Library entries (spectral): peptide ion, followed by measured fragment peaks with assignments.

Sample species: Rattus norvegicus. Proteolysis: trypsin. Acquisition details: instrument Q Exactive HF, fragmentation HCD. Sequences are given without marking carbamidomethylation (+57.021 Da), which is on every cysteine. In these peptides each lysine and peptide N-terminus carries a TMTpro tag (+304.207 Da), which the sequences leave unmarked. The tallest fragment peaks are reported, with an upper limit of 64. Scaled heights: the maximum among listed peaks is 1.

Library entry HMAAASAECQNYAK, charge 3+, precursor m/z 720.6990
[
136.076  0.13 = imm(Y)
159.076  0.08 = internal AS
175.119  0.08
178.064  0.14
181.061  0.10
198.087  0.05
201.087  0.05 = internal AE
212.103  0.07
221.640  0.09 = b(1) 2+
226.082  0.05
230.170  0.20
233.180  0.08
243.109  0.07 = internal QN
244.075  0.07
246.156  0.05
250.118  0.05
272.070  0.17 = internal EC-H2O
273.163  0.07
287.160  0.41 = b(2) 2+
288.119  0.04 = internal SAE
289.096  0.17 = internal CQ
290.080  0.07 = internal EC
304.023  0.05
305.214  0.22 = intact tag
308.681  0.09
322.177  0.06
322.679  0.89 = b(3) 2+
344.200  0.04
357.696  0.07
358.197  1.00 = b(4) 2+
375.198  0.04
386.113  0.06
388.288  0.10
393.716  0.41 = b(5) 2+
403.139  0.09 = internal CQN
414.278  0.18 = a(1)
427.725  0.05
428.227  0.78 = b(6)-H2O 2+
437.232  0.22 = b(6) 2+
441.270  0.06
442.273  0.83 = b(1)
450.316  0.04
451.320  0.78 = y(1)
463.745  0.22 = b(7)-H2O 2+
472.751  0.05 = b(7) 2+
521.354  0.05
522.357  0.85 = y(2)
537.272  0.12 = b(8) 2+
545.319  0.06 = a(2)
573.314  0.34 = b(2)
616.356  0.05 = a(3)
644.351  0.41 = b(3)
685.420  0.26 = y(3)
687.393  0.05 = a(4)
715.388  0.42 = b(4)
782.437  0.06 = y(4)-NH3
786.425  0.25 = b(5)
799.463  0.15 = y(4)
855.446  0.17 = b(6)-H2O
873.457  0.12 = b(6)
910.496  0.05 = y(5)-NH3
926.483  0.08 = b(7)-H2O
944.494  0.07 = b(7)
1073.537  0.13 = b(8)
]
Confidence: 99%

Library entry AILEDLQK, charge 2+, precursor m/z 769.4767
[
120.081  0.12
136.076  0.15
155.082  0.05
174.153  0.04
175.119  0.10
183.149  0.10
199.108  0.07
201.124  0.06
212.103  0.19
227.103  0.08
230.170  0.44
232.177  0.05
233.129  0.13
233.180  0.13
240.098  0.10
248.194  0.05
261.124  0.09
275.081  0.04
297.119  0.21
304.026  0.10
304.230  0.04
305.214  0.46 = intact tag
323.225  0.07
332.160  0.06
340.161  0.05
342.130  0.08
348.257  0.26 = a(1)
358.161  0.09 = internal LED
368.157  0.06
376.252  1.00 = b(1)
388.288  0.17
404.283  0.05
418.298  0.05
420.242  0.04
451.194  0.24
451.320  0.68 = y(1)
461.341  0.12 = a(2)
469.204  0.08
471.245  0.05 = internal ILED
489.336  0.54 = b(2)
522.268  0.05
538.352  0.10
548.373  0.43
550.262  0.08
561.368  0.04 = y(2)-H2O
562.353  0.09 = y(2)-NH3
574.425  0.04 = a(3)
579.379  0.17 = y(2)
583.305  0.06
602.420  0.25 = b(3)
692.463  0.23 = y(3)
731.463  0.15 = b(4)
765.481  0.05
807.490  0.09 = y(4)
846.490  0.48 = b(5)
936.533  0.08 = y(5)
959.574  0.13 = b(6)
1049.617  0.07 = y(6)
1087.633  0.05 = b(7)
1103.461  0.06
1377.807  0.05
1380.821  0.05
1381.823  0.07
1382.828  0.09
]
Confidence: 99%

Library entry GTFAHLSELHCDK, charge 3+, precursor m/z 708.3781
[
120.081  0.03 = imm(F)
155.093  0.05
166.061  0.03
175.119  0.03
178.134  0.03
181.108  0.03 = internal AH-CO
209.103  0.03 = internal AH
223.155  0.07 = internal HL-CO
230.170  0.13
233.180  0.06
234.123  0.02
251.150  0.15 = internal HL
298.096  0.08 = internal HC
304.029  0.03
305.214  0.12 = intact tag
312.155  0.04 = internal LSE-H2O
330.166  0.03 = internal LSE
338.181  0.02 = internal HLS
356.171  0.02 = internal FAH
362.235  0.07 = b(1)
388.287  0.06
395.730  0.15
409.727  0.49 = b(5) 2+
413.123  0.05 = internal HCD
422.170  0.03
431.134  0.02
432.221  0.11 = y(4) 2+
435.288  0.03 = a(2)
439.230  0.02
451.319  0.28 = y(1)
452.272  0.02
463.283  0.14 = b(2)
466.269  0.12 = b(6) 2+
467.224  0.06 = internal HLSE
500.780  0.15 = b(7)-H2O 2+
509.785  0.13 = b(7) 2+
551.304  0.03
560.309  0.03
565.301  0.14 = b(8)-H2O 2+
566.346  0.20 = y(2)
574.307  0.10 = b(8) 2+
580.308  0.03
582.357  0.10 = a(3)
592.341  0.04 = b(3)-H2O
610.352  0.36 = b(3)
627.378  0.02
630.848  0.02 = b(9) 2+
653.394  0.12 = a(4)
663.330  0.02
681.388  1.00 = b(4)
703.299  0.02
726.377  0.38 = y(3)
790.452  0.11 = a(5)
818.447  0.18 = b(5)
863.436  0.17 = y(4)
903.536  0.02 = a(6)
931.532  0.05 = b(6)
976.521  0.04 = y(5)
1000.551  0.02 = b(7)-H2O
1018.563  0.03 = b(7)
1105.566  0.02 = y(6)
1147.605  0.04 = b(8)
1192.595  0.04 = y(7)
1260.689  0.03 = b(9)
]
Confidence: 99%

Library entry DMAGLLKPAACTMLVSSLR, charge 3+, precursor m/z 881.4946
[
120.081  0.18
136.076  0.12
158.092  0.07 = y(1)-NH3
159.092  0.09
169.097  0.06 = internal PA
173.129  0.04
175.119  0.31 = y(1)
183.149  0.07
188.071  0.05
227.103  0.05
230.170  0.42
232.177  0.06
233.180  0.15
240.134  0.05 = internal PAA
271.176  0.06 = y(2)-NH3
288.203  0.06 = y(2)
304.021  0.08
304.032  0.07
305.214  0.47 = intact tag
323.225  0.13
376.251  0.05
388.288  0.27
390.303  0.06
418.299  0.16
419.257  0.10
420.241  0.43 = b(1)
451.320  0.42
452.283  0.04
461.305  0.10
462.267  0.11 = y(4)
522.357  0.08
523.286  0.05 = a(2)
532.341  0.06
551.282  0.19 = b(2)
561.337  0.07 = y(5)
564.404  0.05
622.319  0.16 = b(3)
632.252  0.05 = internal PAACTM
653.376  0.04
655.411  0.07
668.907  0.05
669.409  0.34 = b(7) 2+
674.418  0.07 = y(6)
679.340  0.33 = b(4)
679.423  0.05
745.336  0.06
764.430  0.15 = a(5)
788.971  0.05 = b(10) 2+
792.425  0.36 = b(5)
805.460  0.08 = y(7)
869.487  0.08 = y(13) 2+
905.509  0.19 = b(6)
919.509  0.04 = b(12) 2+
922.536  0.09
992.532  0.06
1066.539  0.09 = y(9)
1137.574  0.13 = y(10)
1180.680  0.05
1181.685  0.05
1208.617  0.07 = y(11)
1287.659  0.08 = y(12)-H2O
1305.665  1.00 = y(12)
1737.971  0.06 = y(13)
2332.214  0.05
]
Confidence: 99%

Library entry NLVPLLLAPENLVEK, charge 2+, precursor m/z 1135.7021
[
120.081  0.05
136.076  0.04
155.082  0.03
159.092  0.03
175.119  0.03
183.149  0.15 = internal PL-CO
185.092  0.04
199.108  0.03 = internal PE-CO
211.144  0.15 = internal PL
227.103  0.09 = internal PE
227.175  0.03 = internal LL
230.170  0.24
233.180  0.07
248.194  0.04
283.140  0.14
296.124  0.04
296.160  0.03
304.029  0.11
305.214  0.18 = intact tag
323.225  0.05
324.228  0.15 = internal PLL
341.145  0.12 = internal PEN
354.177  0.15
388.288  0.07
390.303  0.05
391.262  0.07 = a(1)
395.265  0.04 = internal LLAP
418.298  0.14
419.257  0.77 = b(1)
426.235  0.04
437.312  0.05 = internal PLLL
451.320  0.35 = y(1)
454.229  0.09 = internal PENL
467.261  0.06
468.278  0.03
504.346  0.34 = a(2)
508.349  0.05 = internal PLLLA
525.267  0.04
525.304  0.03
531.338  0.03
532.341  1.00 = b(2)
550.334  0.04
562.351  0.03 = y(2)-H2O
578.329  0.23
580.362  0.18 = y(2)
603.415  0.23 = a(3)
612.841  0.05
614.383  0.04 = b(3)-NH3
631.410  0.80 = b(3)
668.326  0.03
679.430  0.10 = y(3)
695.881  0.07
713.328  0.15
782.473  0.20
792.515  0.05 = y(4)
841.547  0.09 = b(5)
843.509  0.06
871.503  0.33
906.555  0.03 = y(5)
954.628  0.04 = b(6)
1095.595  0.04
1132.654  0.13 = y(7)
1203.687  0.05 = y(8)
2115.170  0.04
]
Confidence: 99%